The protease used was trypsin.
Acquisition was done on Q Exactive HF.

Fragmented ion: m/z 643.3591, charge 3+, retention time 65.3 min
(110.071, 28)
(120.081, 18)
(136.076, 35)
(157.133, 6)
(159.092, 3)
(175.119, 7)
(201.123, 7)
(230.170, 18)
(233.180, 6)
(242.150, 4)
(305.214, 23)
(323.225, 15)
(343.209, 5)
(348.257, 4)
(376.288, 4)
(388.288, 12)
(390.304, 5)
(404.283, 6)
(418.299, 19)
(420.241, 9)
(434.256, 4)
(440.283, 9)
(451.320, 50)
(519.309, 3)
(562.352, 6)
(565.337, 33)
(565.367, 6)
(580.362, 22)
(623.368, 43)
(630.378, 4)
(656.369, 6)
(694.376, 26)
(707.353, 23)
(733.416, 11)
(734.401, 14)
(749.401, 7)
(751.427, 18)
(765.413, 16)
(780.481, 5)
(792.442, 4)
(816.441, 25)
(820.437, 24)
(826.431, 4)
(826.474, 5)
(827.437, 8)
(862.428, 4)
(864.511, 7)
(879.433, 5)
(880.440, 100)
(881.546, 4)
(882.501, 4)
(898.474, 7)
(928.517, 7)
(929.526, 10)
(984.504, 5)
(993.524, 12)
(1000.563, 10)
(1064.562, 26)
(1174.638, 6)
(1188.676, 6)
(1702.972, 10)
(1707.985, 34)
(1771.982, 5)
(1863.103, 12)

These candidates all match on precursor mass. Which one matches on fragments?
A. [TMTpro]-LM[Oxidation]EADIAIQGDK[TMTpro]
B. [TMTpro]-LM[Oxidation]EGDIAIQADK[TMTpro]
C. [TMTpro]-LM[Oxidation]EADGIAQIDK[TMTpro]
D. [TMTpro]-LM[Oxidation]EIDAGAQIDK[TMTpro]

The answer is A. In terms of matched b and y ions, the counts are 11 for A, 4 for B, 6 for C and 5 for D.

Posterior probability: 99%
Peaks accounted for:
- b5, 880.440
- y1, 451.320
- y3, 623.368
- b2, 565.337
- b3, 694.376
- b7, 1064.562
- b5-CH4SO, 816.441
- cleaved tag, 305.214
- b1, 418.299
- y4, 751.427
- b4, 765.413
- y4-NH3, 734.401
- b6, 993.524
- y4-H2O, 733.416
- b6-CH4SO, 929.526
- b7-CH4SO, 1000.563
- y5, 864.511
- a1, 390.304
- b5-H2O, 862.428
- internal IQ, 242.150
- b3-CH4SO, 630.378